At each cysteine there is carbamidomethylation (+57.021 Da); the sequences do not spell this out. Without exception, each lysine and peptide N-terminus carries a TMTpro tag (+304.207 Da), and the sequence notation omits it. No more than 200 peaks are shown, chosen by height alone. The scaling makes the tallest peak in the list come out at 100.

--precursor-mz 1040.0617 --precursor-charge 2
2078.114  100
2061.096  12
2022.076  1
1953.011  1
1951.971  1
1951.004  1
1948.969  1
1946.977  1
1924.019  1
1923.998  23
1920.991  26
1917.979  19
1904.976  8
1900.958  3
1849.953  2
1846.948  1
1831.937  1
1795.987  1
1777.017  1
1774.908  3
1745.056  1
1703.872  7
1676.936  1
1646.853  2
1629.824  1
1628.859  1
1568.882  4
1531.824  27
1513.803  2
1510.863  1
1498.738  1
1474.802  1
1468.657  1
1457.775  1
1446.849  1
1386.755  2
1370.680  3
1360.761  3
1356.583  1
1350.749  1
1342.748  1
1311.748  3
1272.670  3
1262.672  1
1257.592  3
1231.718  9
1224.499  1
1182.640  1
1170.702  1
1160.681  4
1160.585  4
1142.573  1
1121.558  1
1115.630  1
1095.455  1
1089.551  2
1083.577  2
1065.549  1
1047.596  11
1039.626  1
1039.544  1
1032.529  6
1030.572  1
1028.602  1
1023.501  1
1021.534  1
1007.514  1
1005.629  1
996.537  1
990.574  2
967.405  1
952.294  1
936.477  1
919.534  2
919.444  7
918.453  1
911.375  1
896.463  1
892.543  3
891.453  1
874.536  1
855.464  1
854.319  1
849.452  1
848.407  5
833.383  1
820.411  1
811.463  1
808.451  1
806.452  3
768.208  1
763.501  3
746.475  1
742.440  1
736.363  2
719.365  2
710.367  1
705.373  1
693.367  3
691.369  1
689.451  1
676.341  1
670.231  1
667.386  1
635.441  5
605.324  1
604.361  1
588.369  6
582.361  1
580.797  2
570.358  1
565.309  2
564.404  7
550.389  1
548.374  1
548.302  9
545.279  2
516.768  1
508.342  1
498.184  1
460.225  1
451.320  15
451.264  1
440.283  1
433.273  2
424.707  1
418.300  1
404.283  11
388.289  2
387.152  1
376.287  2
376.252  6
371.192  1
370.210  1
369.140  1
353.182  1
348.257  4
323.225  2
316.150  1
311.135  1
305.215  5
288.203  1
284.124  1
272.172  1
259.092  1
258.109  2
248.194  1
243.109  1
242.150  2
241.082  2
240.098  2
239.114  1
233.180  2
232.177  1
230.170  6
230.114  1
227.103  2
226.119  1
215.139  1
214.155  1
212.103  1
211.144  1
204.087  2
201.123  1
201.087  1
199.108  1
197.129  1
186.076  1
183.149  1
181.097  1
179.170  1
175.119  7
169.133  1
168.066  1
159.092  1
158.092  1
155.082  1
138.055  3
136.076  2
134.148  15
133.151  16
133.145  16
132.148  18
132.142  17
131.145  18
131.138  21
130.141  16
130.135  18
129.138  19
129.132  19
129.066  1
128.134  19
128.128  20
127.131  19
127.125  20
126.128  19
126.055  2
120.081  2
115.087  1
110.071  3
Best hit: AGDGNEAIGALIQNYIR (near certain, 99%)
Modifications: only the fixed ones
Molecular formula: C84[13C]7H148N24[15N]2O29
Calculated monoisotopic mass: 2078.1081 Da
Cleavages seen: 16 of 16
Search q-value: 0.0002
From protein: Kinesin-like protein KIF21B (Kif21b, F1M5N7)
Species: Rattus norvegicus
Neutral mass: 2078.109 Da
Stretches of unproven order: none
Explained peaks: reporter ion (126.128) | reporter ion (127.125) | reporter ion (127.131) | reporter ion (128.128) | reporter ion (128.134) | reporter ion (129.132) | reporter ion (129.138) | reporter ion (130.135) | reporter ion (130.141) | reporter ion (131.138) | reporter ion (131.145) | reporter ion (132.142) | reporter ion (132.148) | reporter ion (133.145) | reporter ion (133.151) | reporter ion (134.148) | Imm-Y (136.076) | y1-NH3 (158.092) | y1 (175.119) | AIG internal (242.150) | y2 (288.203) | whole tag (305.215) | a1 (348.257) | EAIG internal (371.192) | b1 (376.252) | b2 (433.273) | y3 (451.264) | b3 (548.302) | y4 (565.309) | b4 (605.324) | y5-NH3 (676.341) | a5 (691.369) | y5 (693.367) | b5 (719.365) | y6 (806.452) | a6 (820.411) | b6 (848.407) | a7 (891.453) | b7 (919.444) | y7 (919.534) | y8 (990.574) | y9-NH3 (1030.572) | b8 (1032.529) | y9 (1047.596) | b9 (1089.551) | b10-H2O (1142.573) | b10 (1160.585) | y10 (1160.681) | y11 (1231.718) | y12-H2O (1342.748) | y12 (1360.761) | b12 (1386.755) | y13-NH3 (1457.775) | y13 (1474.802) | y14-H2O (1513.803) | y14 (1531.824) | b14 (1628.859) | y15-NH3 (1629.824) | y15 (1646.853) | y16 (1703.872) | b15-NH3 (1774.908)

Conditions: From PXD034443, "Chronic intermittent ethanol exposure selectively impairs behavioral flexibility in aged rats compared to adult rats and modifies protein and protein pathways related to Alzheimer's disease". Derived from Rattus norvegicus. Recorded for this sample: material: hippocampus; time: young adult (8 weeks old at start); tmt mix: ethanol gavage and water gavage rats; fraction: 5. Proteolysis: trypsin. Mass spectrometer used: Q Exactive HF.